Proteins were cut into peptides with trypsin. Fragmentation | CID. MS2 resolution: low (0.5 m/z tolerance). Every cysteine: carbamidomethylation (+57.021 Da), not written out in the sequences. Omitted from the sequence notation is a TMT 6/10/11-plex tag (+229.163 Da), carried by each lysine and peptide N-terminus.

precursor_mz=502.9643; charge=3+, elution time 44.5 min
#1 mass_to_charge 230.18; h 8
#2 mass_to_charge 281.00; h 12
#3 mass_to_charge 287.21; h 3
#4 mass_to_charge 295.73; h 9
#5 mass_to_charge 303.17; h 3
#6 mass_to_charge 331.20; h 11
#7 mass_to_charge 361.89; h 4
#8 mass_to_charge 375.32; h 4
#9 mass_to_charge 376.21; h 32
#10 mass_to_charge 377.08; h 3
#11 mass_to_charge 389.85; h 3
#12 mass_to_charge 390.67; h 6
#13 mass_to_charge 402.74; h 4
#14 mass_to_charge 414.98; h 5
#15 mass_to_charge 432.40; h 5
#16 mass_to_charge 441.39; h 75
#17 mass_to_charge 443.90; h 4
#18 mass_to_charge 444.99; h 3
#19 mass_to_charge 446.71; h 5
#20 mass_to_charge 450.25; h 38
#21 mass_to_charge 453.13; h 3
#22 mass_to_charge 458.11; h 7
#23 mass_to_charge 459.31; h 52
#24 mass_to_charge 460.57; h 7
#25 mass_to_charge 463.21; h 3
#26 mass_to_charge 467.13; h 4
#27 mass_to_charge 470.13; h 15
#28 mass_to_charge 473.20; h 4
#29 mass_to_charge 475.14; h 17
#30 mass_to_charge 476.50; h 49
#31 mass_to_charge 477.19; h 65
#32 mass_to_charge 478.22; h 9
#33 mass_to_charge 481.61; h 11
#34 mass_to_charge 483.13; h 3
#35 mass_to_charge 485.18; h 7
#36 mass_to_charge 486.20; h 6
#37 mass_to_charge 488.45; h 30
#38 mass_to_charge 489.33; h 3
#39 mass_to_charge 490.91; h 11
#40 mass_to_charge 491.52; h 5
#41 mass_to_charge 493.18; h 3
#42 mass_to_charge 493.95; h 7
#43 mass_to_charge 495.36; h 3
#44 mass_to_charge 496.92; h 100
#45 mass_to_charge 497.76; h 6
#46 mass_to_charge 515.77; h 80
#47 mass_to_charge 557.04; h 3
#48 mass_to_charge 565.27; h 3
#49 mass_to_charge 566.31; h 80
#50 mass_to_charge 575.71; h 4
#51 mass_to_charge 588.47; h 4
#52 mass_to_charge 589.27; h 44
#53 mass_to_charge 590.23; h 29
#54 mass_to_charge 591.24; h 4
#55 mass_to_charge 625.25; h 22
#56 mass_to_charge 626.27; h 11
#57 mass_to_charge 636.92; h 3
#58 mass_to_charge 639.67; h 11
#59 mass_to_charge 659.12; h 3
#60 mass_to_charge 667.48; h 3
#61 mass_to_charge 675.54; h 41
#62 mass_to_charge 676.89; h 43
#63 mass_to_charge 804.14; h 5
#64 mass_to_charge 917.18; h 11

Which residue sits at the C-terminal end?
It is lysine (K).

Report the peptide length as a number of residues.
Its length is 9 residues.

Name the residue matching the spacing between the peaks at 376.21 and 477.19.
The spacing of 100.98 matches threonine (T), whose residue mass is 101.05.

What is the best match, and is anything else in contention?
TEDQTLITK
Confidence in the match: very high

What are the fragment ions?
precursor-H2O+++ 496.92, b7++ 515.77, b8++ 566.31, y2 477.19, b6++ 459.31, y8++ 589.27, b6-H2O++ 450.25, y1 376.21, b1 331.20, b6 917.18, y3++ 295.73, y2 13C 478.22, y1 13C 377.08, a1 303.17

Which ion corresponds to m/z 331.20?
That peak, m/z 331.20, is b1: the first residue (T), charge 1+.

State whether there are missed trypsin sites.
It has none.

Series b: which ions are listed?
b1, b6, b7 and b8.

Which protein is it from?
Cleavage stimulation factor subunit 3 (Cstf3, Q99LI7), residues 266 to 274.